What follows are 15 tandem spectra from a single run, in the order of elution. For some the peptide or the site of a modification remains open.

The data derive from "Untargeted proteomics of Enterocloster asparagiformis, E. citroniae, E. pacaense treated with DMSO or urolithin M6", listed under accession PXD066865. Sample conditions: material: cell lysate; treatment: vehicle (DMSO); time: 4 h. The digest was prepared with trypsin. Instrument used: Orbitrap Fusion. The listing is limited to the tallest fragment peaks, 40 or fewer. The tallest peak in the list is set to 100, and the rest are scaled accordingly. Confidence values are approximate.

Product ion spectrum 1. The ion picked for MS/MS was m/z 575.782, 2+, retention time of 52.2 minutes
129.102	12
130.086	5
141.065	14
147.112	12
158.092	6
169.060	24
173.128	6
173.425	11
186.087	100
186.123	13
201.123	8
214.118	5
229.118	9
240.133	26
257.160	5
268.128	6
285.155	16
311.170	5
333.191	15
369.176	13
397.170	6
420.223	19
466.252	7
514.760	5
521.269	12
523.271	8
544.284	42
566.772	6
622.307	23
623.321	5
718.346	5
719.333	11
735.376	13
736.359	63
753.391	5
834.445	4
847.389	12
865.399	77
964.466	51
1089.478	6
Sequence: ANVENTTSWK selected as M+1 (99%)
Elemental formula: C49H76N14O18
Monoisotopic mass: 1148.5462 Da
Protein: DUF4145 domain-containing protein (CLOSTASPAR_06662, C0DBK7)
Protein positions: 2-11
Species: [Clostridium] asparagiforme
Residues whose order the peaks leave open: A1-N2, N5-T6
Marked peaks:
129.102	12	y1-H2O
130.086	5	y1-NH3
141.065	14	?
147.112	12	y1
158.092	6	a2
169.060	24	b2-NH3
173.128	6	?
173.425	11	?
186.087	100	b2
186.123	13	int NV-CO
201.123	8	int VE-CO
214.118	5	int NV
229.118	9	int VE
240.133	26	?
257.160	5	a3
268.128	6	b3-NH3
285.155	16	b3
311.170	5	?
333.191	15	y2
369.176	13	?
397.170	6	b4-NH3
420.223	19	y3
466.252	7	?
514.760	5	?
521.269	12	y4
523.271	8	?
544.284	42	?
566.772	6	?
622.307	23	?
623.321	5	?
718.346	5	y6-H2O
719.333	11	y6-NH3
735.376	13	?
736.359	63	y6
753.391	5	?
834.445	4	?
847.389	12	y7-H2O
865.399	77	y7
964.466	51	y8
1089.478	6	?

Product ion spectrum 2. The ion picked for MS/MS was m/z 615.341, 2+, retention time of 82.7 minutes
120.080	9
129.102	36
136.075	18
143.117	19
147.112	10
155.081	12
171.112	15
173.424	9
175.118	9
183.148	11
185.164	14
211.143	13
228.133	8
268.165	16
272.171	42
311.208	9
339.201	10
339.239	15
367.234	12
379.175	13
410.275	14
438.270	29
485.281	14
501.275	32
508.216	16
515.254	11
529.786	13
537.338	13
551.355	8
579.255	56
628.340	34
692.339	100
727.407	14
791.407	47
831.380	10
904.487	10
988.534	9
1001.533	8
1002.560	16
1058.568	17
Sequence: VAGPLVIAEGM[Oxidation]R selected as M+1 (99%)
Elemental formula: C53H93N15O16S
Monoisotopic mass: 1227.6645 Da
Residues whose order the peaks leave open: V1-A2, G10-M11
Marked peaks:
120.080	9	?
129.102	36	?
136.075	18	?
143.117	19	a2
147.112	10	?
155.081	12	int GP
171.112	15	b2
173.424	9	?
175.118	9	y1
183.148	11	int PL-CO
185.164	14	?
211.143	13	int PL
228.133	8	b3
268.165	16	int GPL
272.171	42	?
311.208	9	?
339.201	10	int AGPL
339.239	15	?
367.234	12	int GPLV
379.175	13	y3
410.275	14	a5
438.270	29	b5
485.281	14	?
501.275	32	y9²⁺
508.216	16	y4
515.254	11	y5-CH4SO
529.786	13	y10²⁺
537.338	13	b6
551.355	8	?
579.255	56	y5
628.340	34	y6-CH4SO
692.339	100	y6
727.407	14	y7-CH4SO
791.407	47	y7
831.380	10	?
904.487	10	y8
988.534	9	?
1001.533	8	y9
1002.560	16	?
1058.568	17	y10

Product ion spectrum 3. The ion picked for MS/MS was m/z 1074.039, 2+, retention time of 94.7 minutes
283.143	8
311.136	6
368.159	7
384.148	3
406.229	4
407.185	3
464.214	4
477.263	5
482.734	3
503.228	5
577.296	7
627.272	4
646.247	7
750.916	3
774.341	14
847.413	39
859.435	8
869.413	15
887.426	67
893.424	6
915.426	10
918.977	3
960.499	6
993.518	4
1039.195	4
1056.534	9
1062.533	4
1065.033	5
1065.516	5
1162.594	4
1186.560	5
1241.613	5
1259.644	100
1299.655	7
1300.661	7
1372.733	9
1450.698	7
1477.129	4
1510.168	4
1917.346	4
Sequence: FYGYDKIPTTLPSGEATTGK selected as M+1 (99%)
Elemental formula: C98H148N22O32
Monoisotopic mass: 2145.0630 Da
Residues whose order the peaks leave open: F1-Y2, Y4-D5, P12-E15, T17-K20
Marked peaks:
283.143	8	a2
311.136	6	b2
368.159	7	b3
384.148	3	?
406.229	4	y4
407.185	3	?
464.214	4	int GYDK
477.263	5	y5
482.734	3	?
503.228	5	?
577.296	7	?
627.272	4	?
646.247	7	b5
750.916	3	y15²⁺
774.341	14	b6
847.413	39	y9
859.435	8	a7
869.413	15	b7-H2O
887.426	67	b7
893.424	6	?
915.426	10	?
918.977	3	?
960.499	6	y10
993.518	4	?
1039.195	4	?
1056.534	9	?
1062.533	4	?
1065.033	5	precursor-NH3²⁺
1065.516	5	?
1162.594	4	y12
1186.560	5	b10
1241.613	5	?
1259.644	100	y13
1299.655	7	b11
1300.661	7	b11 isotope
1372.733	9	y14
1450.698	7	?
1477.129	4	?
1510.168	4	?
1917.346	4	?

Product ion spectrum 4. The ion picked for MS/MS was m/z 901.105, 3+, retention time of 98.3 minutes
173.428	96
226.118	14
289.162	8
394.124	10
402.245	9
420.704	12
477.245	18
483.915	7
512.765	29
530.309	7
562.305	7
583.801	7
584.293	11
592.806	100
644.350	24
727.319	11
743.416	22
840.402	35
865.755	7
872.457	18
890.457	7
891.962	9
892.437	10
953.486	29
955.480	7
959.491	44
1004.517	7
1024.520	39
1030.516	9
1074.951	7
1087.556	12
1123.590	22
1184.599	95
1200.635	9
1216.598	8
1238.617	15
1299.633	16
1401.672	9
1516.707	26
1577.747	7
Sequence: HYPQSNIIAVDYDPGASEVNQLNR selected as M+1 (99%)
Elemental formula: C117H178N34O40
Monoisotopic mass: 2699.2940 Da
Residues whose order the peaks leave open: H1-N6, N23-R24
Marked peaks:
173.428	96	?
226.118	14	int PQ
289.162	8	y2
394.124	10	int DYD
402.245	9	y3
420.704	12	b7²⁺
477.245	18	b8²⁺
483.915	7	?
512.765	29	b9²⁺
530.309	7	y4
562.305	7	b10²⁺
583.801	7	y11-H2O²⁺
584.293	11	y11-NH3²⁺
592.806	100	y11²⁺
644.350	24	y5
727.319	11	b6
743.416	22	y6
840.402	35	b7
865.755	7	?
872.457	18	y7
890.457	7	?
891.962	9	?
892.437	10	?
953.486	29	b8
955.480	7	?
959.491	44	y8
1004.517	7	?
1024.520	39	b9
1030.516	9	y9
1074.951	7	?
1087.556	12	y10
1123.590	22	b10
1184.599	95	y11
1200.635	9	?
1216.598	8	?
1238.617	15	b11
1299.633	16	y12
1401.672	9	b12
1516.707	26	b13
1577.747	7	?

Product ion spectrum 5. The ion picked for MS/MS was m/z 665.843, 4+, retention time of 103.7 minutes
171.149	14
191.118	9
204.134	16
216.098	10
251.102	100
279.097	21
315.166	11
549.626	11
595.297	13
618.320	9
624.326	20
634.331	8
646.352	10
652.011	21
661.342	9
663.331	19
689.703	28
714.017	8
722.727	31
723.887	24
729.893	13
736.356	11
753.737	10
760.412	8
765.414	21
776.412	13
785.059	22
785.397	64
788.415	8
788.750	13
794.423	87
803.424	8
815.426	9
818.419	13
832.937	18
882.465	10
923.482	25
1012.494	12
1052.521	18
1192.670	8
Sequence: DYSQVIGGRNPIVAHEFLGSSVEGK selected as M+1 (90%)
Elemental formula: C117H183N33O38
Monoisotopic mass: 2658.3402 Da
Protein: ribose-phosphate diphosphokinase (WMQ36_28245, A0ABV1DES3)
Protein positions: 250-274
Species: Enterocloster hominis
Residues whose order the peaks leave open: D1-Y2, G7-A14, G19-E23, G24-K25
Marked peaks:
171.149	14	?
191.118	9	?
204.134	16	y2
216.098	10	int SQ
251.102	100	a2
279.097	21	b2
315.166	11	y3-H2O
549.626	11	?
595.297	13	y11²⁺
618.320	9	?
624.326	20	?
634.331	8	?
646.352	10	?
652.011	21	y19³⁺
661.342	9	precursor-NH3⁴⁺
663.331	19	y7
689.703	28	y20³⁺
714.017	8	?
722.727	31	y21³⁺
723.887	24	?
729.893	13	?
736.356	11	?
753.737	10	?
760.412	8	?
765.414	21	y22³⁺
776.412	13	y8
785.059	22	?
785.397	64	?
788.415	8	?
788.750	13	?
794.423	87	y23³⁺
803.424	8	?
815.426	9	?
818.419	13	?
832.937	18	?
882.465	10	?
923.482	25	y9
1012.494	12	?
1052.521	18	y10
1192.670	8	?

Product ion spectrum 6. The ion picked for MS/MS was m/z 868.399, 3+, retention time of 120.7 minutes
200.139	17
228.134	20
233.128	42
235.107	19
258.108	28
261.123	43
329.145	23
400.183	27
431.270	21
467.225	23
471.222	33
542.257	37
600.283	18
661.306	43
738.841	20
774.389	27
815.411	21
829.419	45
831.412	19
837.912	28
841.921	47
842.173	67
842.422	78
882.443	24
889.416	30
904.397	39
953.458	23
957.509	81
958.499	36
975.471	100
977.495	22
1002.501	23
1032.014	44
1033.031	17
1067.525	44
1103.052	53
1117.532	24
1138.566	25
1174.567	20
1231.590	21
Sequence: QHGEVFVTDDGAETDLDLGHYER (90%)
Elemental formula: C111H163N31O42
Monoisotopic mass: 2602.1572 Da
Residues whose order the peaks leave open: Q1-T14, G19-H20, Y21-R23
Marked peaks:
200.139	17	?
228.134	20	?
233.128	42	?
235.107	19	?
258.108	28	?
261.123	43	?
329.145	23	?
400.183	27	?
431.270	21	?
467.225	23	y3
471.222	33	?
542.257	37	?
600.283	18	?
661.306	43	y5
738.841	20	?
774.389	27	y6
815.411	21	?
829.419	45	?
831.412	19	?
837.912	28	?
841.921	47	?
842.173	67	?
842.422	78	?
882.443	24	?
889.416	30	y7
904.397	39	?
953.458	23	?
957.509	81	?
958.499	36	?
975.471	100	?
977.495	22	?
1002.501	23	y8
1032.014	44	?
1033.031	17	?
1067.525	44	?
1103.052	53	?
1117.532	24	y9
1138.566	25	?
1174.567	20	?
1231.590	21	?

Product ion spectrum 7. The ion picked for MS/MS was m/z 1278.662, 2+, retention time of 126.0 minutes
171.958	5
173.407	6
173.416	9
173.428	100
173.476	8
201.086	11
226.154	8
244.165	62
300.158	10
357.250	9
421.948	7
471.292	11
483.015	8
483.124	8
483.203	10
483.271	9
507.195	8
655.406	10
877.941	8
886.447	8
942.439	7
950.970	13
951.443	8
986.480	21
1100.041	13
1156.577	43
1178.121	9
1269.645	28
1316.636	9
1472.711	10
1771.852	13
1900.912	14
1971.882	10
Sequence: AEVLN[+0.9840]EALC[+58.0055]NARVESIEALNIPK selected as M+1 (60%) / AEVLNEALC[+58.0055]N[+0.9840]ARVESIEALNIPK selected as M+1 (30%)
Protein: Phosphotransferase (ABID13_002155, A0A3E2V3K6)
Protein positions: 32-54
Species: Enterocloster citroniae
Marked peaks for the leading candidate:
171.958	5	?
173.407	6	?
173.416	9	?
173.428	100	?
173.476	8	?
201.086	11	b2
226.154	8	y2-H2O
244.165	62	y2
300.158	10	b3
357.250	9	y3
421.948	7	?
471.292	11	y4
483.015	8	?
483.124	8	?
483.203	10	?
483.271	9	?
507.195	8	?
655.406	10	y6
877.941	8	?
886.447	8	b16²⁺
942.439	7	b17-NH3²⁺
950.970	13	b17²⁺
951.443	8	?
986.480	21	b18²⁺
1100.041	13	b20²⁺
1156.577	43	b21²⁺
1178.121	9	y21²⁺
1269.645	28	precursor-NH3²⁺
1316.636	9	?
1472.711	10	?
1771.852	13	b16
1900.912	14	b17
1971.882	10	?

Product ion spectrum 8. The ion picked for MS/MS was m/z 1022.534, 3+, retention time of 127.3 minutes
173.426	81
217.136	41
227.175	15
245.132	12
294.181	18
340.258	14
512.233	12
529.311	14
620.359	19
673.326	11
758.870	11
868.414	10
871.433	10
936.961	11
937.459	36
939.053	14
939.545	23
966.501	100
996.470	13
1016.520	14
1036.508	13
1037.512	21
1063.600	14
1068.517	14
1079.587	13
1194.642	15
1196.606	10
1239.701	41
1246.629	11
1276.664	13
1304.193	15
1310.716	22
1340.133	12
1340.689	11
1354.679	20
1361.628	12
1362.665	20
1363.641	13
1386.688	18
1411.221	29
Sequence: MILSETVEQREEALN[Deamidated]ELIPFQKGDFK (85%) / anything else (15%)
Elemental formula: C136H217N33O45S
Monoisotopic mass: 3064.5427 Da
Residues whose order the peaks leave open: M1-I2, S4-E5, T6-A13, L14-E16, P19-D24, F25-K26
Marked peaks:
173.426	81	?
217.136	41	a2
227.175	15	?
245.132	12	b2
294.181	18	y2
340.258	14	?
512.233	12	?
529.311	14	?
620.359	19	?
673.326	11	?
758.870	11	b13²⁺
868.414	10	?
871.433	10	?
936.961	11	?
937.459	36	b16²⁺
939.053	14	?
939.545	23	?
966.501	100	y8
996.470	13	?
1016.520	14	precursor-H2O³⁺
1036.508	13	?
1037.512	21	?
1063.600	14	?
1068.517	14	?
1079.587	13	y9
1194.642	15	?
1196.606	10	?
1239.701	41	?
1246.629	11	y21²⁺
1276.664	13	?
1304.193	15	?
1310.716	22	?
1340.133	12	?
1340.689	11	?
1354.679	20	y23²⁺
1361.628	12	?
1362.665	20	?
1363.641	13	?
1386.688	18	b24²⁺
1411.221	29	y24²⁺

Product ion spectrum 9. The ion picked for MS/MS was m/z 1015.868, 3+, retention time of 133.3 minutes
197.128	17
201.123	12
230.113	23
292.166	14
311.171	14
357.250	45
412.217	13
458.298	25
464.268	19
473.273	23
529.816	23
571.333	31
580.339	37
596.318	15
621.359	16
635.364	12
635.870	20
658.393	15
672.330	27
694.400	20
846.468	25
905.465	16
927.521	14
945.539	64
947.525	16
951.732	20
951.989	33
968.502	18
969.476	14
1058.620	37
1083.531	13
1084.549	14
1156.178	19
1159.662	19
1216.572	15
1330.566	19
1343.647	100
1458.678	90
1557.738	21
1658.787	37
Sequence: GIYKPVSTVLTQVTVDPYDEAFYTPLK selected as M+1 (99%)
Elemental formula: C143H218N30O43
Monoisotopic mass: 3043.5794 Da
Protein: Carbamate kinase (CLOSTASPAR_01680, C0CXF9)
Protein positions: 102-128
Species: [Clostridium] asparagiforme
Residues whose order the peaks leave open: G1-V6, S7-T8, Q12-V13, P17-Y18, E20-F22, P25-K27
Marked peaks:
197.128	17	int PV
201.123	12	int TV
230.113	23	int TQ
292.166	14	int YK
311.171	14	?
357.250	45	y3
412.217	13	?
458.298	25	y4
464.268	19	b9-H2O²⁺
473.273	23	b9²⁺
529.816	23	b10²⁺
571.333	31	b11-H2O²⁺
580.339	37	b11²⁺
596.318	15	?
621.359	16	y5
635.364	12	b12-H2O²⁺
635.870	20	b12-H2O²⁺ isotope
658.393	15	b6
672.330	27	y11²⁺
694.400	20	?
846.468	25	b8
905.465	16	?
927.521	14	b9-H2O
945.539	64	b9
947.525	16	?
951.732	20	?
951.989	33	?
968.502	18	y8
969.476	14	?
1058.620	37	b10
1083.531	13	y9
1084.549	14	?
1156.178	19	?
1159.662	19	b11
1216.572	15	?
1330.566	19	?
1343.647	100	y11
1458.678	90	y12
1557.738	21	y13
1658.787	37	y14

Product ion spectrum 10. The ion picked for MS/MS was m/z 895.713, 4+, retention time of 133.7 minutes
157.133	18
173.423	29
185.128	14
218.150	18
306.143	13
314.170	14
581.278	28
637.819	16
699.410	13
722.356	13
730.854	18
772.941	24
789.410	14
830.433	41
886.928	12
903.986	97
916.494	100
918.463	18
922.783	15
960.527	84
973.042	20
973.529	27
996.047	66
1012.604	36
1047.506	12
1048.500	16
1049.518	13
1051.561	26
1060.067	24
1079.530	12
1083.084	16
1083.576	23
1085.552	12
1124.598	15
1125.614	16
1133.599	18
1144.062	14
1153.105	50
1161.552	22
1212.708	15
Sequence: ALEM[Oxidation]KSLEENLGEQAIFDFGQSLPVKEEVLAK selected as M+1 (99%)
Elemental formula: C159H256N38O53S
Monoisotopic mass: 3577.8226 Da
Protein: Pyruvate synthase (nifJ, C0D1Y1)
Protein positions: 304-335
Species: [Clostridium] asparagiforme
Residues whose order the peaks leave open: A1-L2, M4-L7, F17-D18, G20-Q21, S22-L23, P24-L30, A31-K32
Marked peaks:
157.133	18	a2
173.423	29	?
185.128	14	b2
218.150	18	y2
306.143	13	?
314.170	14	b3
581.278	28	b10²⁺
637.819	16	b11²⁺
699.410	13	y13²⁺
722.356	13	?
730.854	18	b13²⁺
772.941	24	y14²⁺
789.410	14	b7
830.433	41	?
886.928	12	b16²⁺
903.986	97	y16²⁺
916.494	100	?
918.463	18	b8
922.783	15	?
960.527	84	y17²⁺
973.042	20	?
973.529	27	?
996.047	66	y18²⁺
1012.604	36	y9
1047.506	12	b9
1048.500	16	?
1049.518	13	?
1051.561	26	y19-NH3²⁺
1060.067	24	y19²⁺
1079.530	12	?
1083.084	16	?
1083.576	23	?
1085.552	12	?
1124.598	15	y20²⁺
1125.614	16	?
1133.599	18	?
1144.062	14	?
1153.105	50	y21²⁺
1161.552	22	b10
1212.708	15	y11

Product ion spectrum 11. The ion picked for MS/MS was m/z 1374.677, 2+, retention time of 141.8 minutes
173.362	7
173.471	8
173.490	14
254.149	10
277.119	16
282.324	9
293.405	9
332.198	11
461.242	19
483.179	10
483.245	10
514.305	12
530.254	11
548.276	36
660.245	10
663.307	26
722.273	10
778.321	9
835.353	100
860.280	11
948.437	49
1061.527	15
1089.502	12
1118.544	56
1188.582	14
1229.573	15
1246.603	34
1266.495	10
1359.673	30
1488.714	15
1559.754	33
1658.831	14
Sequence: ALFESIGGEGQVAELQGLLGDDSATNR selected as M+1 (99%)
Elemental formula: C116H187N33O44
Monoisotopic mass: 2746.3410 Da
Protein: Sugar ABC transporter substrate-binding protein (WMQ36_09615, A0ABV1D484)
Protein positions: 191-217
Species: Enterocloster hominis
Residues whose order the peaks leave open: A1-F3, I6-Q11, D22-R27
Marked peaks:
173.362	7	?
173.471	8	?
173.490	14	?
254.149	10	?
277.119	16	int FE
282.324	9	?
293.405	9	?
332.198	11	b3
461.242	19	b4
483.179	10	?
483.245	10	?
514.305	12	?
530.254	11	b5-H2O
548.276	36	b5
660.245	10	?
663.307	26	y6
722.273	10	?
778.321	9	y7
835.353	100	y8
860.280	11	?
948.437	49	y9
1061.527	15	y10
1089.502	12	b11
1118.544	56	y11
1188.582	14	b12
1229.573	15	y12-NH3
1246.603	34	y12
1266.495	10	?
1359.673	30	y13
1488.714	15	y14
1559.754	33	y15
1658.831	14	y16

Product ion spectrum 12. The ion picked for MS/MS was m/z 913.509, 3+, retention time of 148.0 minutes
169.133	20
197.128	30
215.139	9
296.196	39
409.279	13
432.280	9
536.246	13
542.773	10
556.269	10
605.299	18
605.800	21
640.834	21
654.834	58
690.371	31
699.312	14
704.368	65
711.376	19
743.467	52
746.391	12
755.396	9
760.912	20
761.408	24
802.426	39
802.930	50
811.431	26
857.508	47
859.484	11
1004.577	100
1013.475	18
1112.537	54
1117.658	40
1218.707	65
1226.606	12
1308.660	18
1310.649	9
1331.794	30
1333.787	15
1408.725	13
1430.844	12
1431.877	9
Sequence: [Formyl]-GVVDHYKGEVPVVITIFNPLTTAIK (60%) / anything else (40%)
Marked peaks:
169.133	20	int VP-CO
197.128	30	int VP
215.139	9	int IT
296.196	39	int VPV
409.279	13	int PVVI
432.280	9	y4
536.246	13	b5
542.773	10	?
556.269	10	?
605.299	18	b11²⁺
605.800	21	b11²⁺ isotope
640.834	21	?
654.834	58	b12²⁺
690.371	31	?
699.312	14	b6
704.368	65	b13²⁺
711.376	19	?
743.467	52	y7
746.391	12	?
755.396	9	?
760.912	20	b14²⁺
761.408	24	b14²⁺ isotope
802.426	39	b15-H2O²⁺
802.930	50	b15-H2O²⁺ isotope
811.431	26	b15²⁺
857.508	47	y8
859.484	11	?
1004.577	100	y9
1013.475	18	b9
1112.537	54	b10
1117.658	40	y10
1218.707	65	y11
1226.606	12	?
1308.660	18	b12
1310.649	9	?
1331.794	30	y12
1333.787	15	?
1408.725	13	?
1430.844	12	?
1431.877	9	?

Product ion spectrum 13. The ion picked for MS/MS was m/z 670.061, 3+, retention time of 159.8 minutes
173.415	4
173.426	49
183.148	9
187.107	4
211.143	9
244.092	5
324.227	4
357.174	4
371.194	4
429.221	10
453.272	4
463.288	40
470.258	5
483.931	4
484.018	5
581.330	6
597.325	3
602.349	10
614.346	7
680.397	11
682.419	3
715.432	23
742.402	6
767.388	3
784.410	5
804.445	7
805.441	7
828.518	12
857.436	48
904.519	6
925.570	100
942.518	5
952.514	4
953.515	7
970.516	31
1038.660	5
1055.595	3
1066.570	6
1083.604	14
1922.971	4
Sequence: K[Carboxymethyl]ISNIQDLLPLLEQVVK (75%) / anything else (25%)
Marked peaks:
173.415	4	?
173.426	49	?
183.148	9	int LP-CO
187.107	4	?
211.143	9	int LP
244.092	5	int QD
324.227	4	int LLP
357.174	4	int IQD
371.194	4	int LEQ
429.221	10	b7²⁺
453.272	4	int PLLE
463.288	40	y8²⁺
470.258	5	int IQDL
483.931	4	?
484.018	5	?
581.330	6	int PLLEQ
597.325	3	b5-NH3
602.349	10	y5
614.346	7	b5
680.397	11	int PLLEQV
682.419	3	?
715.432	23	y6
742.402	6	b6
767.388	3	?
784.410	5	?
804.445	7	?
805.441	7	?
828.518	12	y7
857.436	48	b7
904.519	6	?
925.570	100	y8
942.518	5	a8
952.514	4	b8-H2O
953.515	7	?
970.516	31	b8
1038.660	5	y9
1055.595	3	?
1066.570	6	b9-NH3
1083.604	14	b9
1922.971	4	?

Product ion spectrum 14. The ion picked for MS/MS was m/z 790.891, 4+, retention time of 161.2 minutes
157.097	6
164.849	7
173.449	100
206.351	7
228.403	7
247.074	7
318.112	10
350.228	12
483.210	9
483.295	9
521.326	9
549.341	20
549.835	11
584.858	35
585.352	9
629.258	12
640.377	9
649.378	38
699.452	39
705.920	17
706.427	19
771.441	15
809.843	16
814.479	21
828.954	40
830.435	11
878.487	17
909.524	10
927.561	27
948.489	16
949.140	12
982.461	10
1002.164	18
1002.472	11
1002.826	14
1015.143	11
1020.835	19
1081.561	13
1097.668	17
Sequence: VGC[+58.0055]GFDAYKEEFVDMIEAGILDPVKVTR selected as M+1 (90%)
Protein: Chaperonin GroEL (groL, A0ABV1DBK4)
Protein positions: 473-500
Species: Enterocloster hominis
Marked peaks:
157.097	6	b2
164.849	7	?
173.449	100	?
206.351	7	?
228.403	7	?
247.074	7	int DM
318.112	10	b3
350.228	12	y6²⁺
483.210	9	?
483.295	9	?
521.326	9	?
549.341	20	y10²⁺
549.835	11	?
584.858	35	y11²⁺
585.352	9	?
629.258	12	b11²⁺
640.377	9	y12-H2O²⁺
649.378	38	y12²⁺
699.452	39	y6
705.920	17	y13²⁺
706.427	19	y13²⁺ isotope
771.441	15	y14²⁺
809.843	16	b14²⁺
814.479	21	y7
828.954	40	y15²⁺
830.435	11	?
878.487	17	y16²⁺
909.524	10	?
927.561	27	y8
948.489	16	?
949.140	12	?
982.461	10	?
1002.164	18	?
1002.472	11	?
1002.826	14	?
1015.143	11	?
1020.835	19	y27³⁺
1081.561	13	?
1097.668	17	y10

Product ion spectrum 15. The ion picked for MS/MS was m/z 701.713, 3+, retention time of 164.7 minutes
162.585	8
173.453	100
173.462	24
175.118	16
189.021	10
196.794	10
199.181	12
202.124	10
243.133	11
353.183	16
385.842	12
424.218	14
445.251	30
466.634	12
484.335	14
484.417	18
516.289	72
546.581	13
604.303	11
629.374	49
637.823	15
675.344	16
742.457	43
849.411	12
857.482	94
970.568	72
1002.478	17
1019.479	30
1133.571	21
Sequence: QAGIAYATDQIIDLIANGVR selected as M+1 (99%)
Elemental formula: C92H152N26O30
Monoisotopic mass: 2101.1168 Da
Protein: Methylenetetrahydrofolate reductase (metF, A0A3E2VMZ8)
Protein positions: 241-260
Species: Enterocloster citroniae
Residues whose order the peaks leave open: Q1-Y6, T8-Q10, N17-V19
Marked peaks:
162.585	8	?
173.453	100	?
173.462	24	?
175.118	16	y1
189.021	10	?
196.794	10	?
199.181	12	?
202.124	10	?
243.133	11	?
353.183	16	b4-NH3
385.842	12	?
424.218	14	b5-NH3
445.251	30	y4
466.634	12	?
484.335	14	?
484.417	18	?
516.289	72	y5
546.581	13	?
604.303	11	b6
629.374	49	y6
637.823	15	?
675.344	16	b7
742.457	43	y7
849.411	12	?
857.482	94	y8
970.568	72	y9
1002.478	17	?
1019.479	30	b10
1133.571	21	?